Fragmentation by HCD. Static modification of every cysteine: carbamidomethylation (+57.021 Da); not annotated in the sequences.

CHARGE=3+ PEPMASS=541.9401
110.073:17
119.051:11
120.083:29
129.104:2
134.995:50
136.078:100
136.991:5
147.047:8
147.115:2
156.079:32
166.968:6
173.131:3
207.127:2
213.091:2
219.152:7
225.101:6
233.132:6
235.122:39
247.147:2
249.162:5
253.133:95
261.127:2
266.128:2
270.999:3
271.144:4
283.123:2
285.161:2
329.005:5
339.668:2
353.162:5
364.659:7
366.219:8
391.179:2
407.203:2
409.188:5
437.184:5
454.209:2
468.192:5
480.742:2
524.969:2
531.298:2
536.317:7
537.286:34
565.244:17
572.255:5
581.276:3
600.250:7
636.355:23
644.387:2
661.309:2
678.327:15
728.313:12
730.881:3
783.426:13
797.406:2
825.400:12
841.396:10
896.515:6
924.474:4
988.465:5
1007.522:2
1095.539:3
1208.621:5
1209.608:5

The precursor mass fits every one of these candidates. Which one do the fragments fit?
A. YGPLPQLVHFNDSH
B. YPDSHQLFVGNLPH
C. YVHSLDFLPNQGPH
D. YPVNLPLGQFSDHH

YPDSHQLFVGNLPH, labeled B. Series b and y, matched ions: 2 for A, 14 for B, 3 for C and 3 for D.

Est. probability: 0.99
Annotated peaks: 110.073 [imm. H]; 120.083 [imm. F]; 136.078 [imm. Y]; 156.079 [y(1)+]; 213.091 [PD internal]; 219.152 [FV-CO internal]; 225.101 [SH internal]; 233.132 [a(2)+]; 235.122 [y(2)-H2O+]; 247.147 [FV internal]; 253.133 [y(2)+]; 261.127 [b(2)+]; 266.128 [HQ internal]; 271.144 [VGN internal]; 285.161 [GNL internal]; 353.162 [SHQ internal]; 364.659 [b(6)++]; 366.219 [y(3)+]; 437.184 [PDSH internal]; 468.192 [DSHQ internal]; 537.286 [y(5)+]; 565.244 [PDSHQ internal]; 572.255 [a(5)+]; 600.250 [b(5)+]; 636.355 [y(6)+]; 678.327 [PDSHQL internal]; 728.313 [b(6)+]; 730.881 [y(13)++]; 783.426 [y(7)+]; 841.396 [b(7)+]; 896.515 [y(8)+]; 988.465 [b(8)+]